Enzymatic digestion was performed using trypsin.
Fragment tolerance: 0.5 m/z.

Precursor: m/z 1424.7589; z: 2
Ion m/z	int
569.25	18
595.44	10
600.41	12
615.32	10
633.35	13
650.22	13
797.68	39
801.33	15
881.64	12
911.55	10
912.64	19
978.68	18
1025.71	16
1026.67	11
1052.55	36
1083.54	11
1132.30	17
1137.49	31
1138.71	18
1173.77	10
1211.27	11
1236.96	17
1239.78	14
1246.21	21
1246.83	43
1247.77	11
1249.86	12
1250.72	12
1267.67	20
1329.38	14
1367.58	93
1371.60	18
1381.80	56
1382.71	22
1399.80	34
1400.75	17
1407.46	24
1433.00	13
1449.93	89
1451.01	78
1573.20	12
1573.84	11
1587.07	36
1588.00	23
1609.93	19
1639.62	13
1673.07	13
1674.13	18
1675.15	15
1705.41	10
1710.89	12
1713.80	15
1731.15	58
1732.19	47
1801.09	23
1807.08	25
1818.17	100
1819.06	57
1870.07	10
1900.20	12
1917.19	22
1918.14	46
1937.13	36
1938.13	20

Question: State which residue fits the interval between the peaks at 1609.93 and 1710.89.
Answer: The residue mass of threonine (T) is 101.05, which matches the gap of 100.96.

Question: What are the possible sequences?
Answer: DLESMGISVVSGSHPLTLLDNNPIIVK
Probability: 0.99
Lower-ranked matches: none found

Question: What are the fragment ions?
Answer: 615.32 (b6-H2O); 633.35 (b6); 797.68 (y7); 912.64 (y8); 1025.71 (y9); 1026.67 (y9 isotope); 1052.55 (y20++); 1137.49 (y22++); 1239.78 (y11); 1367.58 (y26++); 1381.80 (b14-H2O); 1382.71 (b14-H2O isotope); 1399.80 (b14); 1400.75 (b14 isotope); 1433.00 (y13-NH3); 1449.93 (y13); 1451.01 (y13 isotope); 1587.07 (y14); 1588.00 (y14 isotope); 1609.93 (b16); 1674.13 (y15); 1675.15 (y15 isotope); 1710.89 (b17); 1731.15 (y16); 1732.19 (y16 isotope); 1801.09 (y17-NH3); 1818.17 (y17); 1819.06 (y17 isotope); 1900.20 (y18-NH3); 1917.19 (y18); 1937.13 (b19); 1938.13 (b19 isotope)

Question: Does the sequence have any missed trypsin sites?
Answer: No missed sites.

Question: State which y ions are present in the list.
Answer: y7, y8, y9, y11, y13, y14, y15, y16, y17, y18, y20, y22 and y26.

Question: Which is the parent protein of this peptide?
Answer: UDP-N-acetylmuramoylalanine--D-glutamate ligase (murD, A6QG83), residues 51 to 77.